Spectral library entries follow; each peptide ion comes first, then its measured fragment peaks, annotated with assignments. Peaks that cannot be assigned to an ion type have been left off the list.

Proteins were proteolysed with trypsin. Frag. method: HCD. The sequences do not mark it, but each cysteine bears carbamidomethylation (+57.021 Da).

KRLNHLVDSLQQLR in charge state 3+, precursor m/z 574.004
101.071 20 Q immonium
110.072 58 H immonium
175.119 53 y1
325.199 33 b5(2+)
373.226 20 b6-NH3(2+)
381.740 78 b6(2+)
416.262 8 y3
431.274 23 b7(2+)
544.319 27 y4
621.393 9 a5
649.389 36 b5
744.436 50 y6
859.464 100 y7
958.532 70 y8
1071.614 16 y9
Confidence in the match: 99%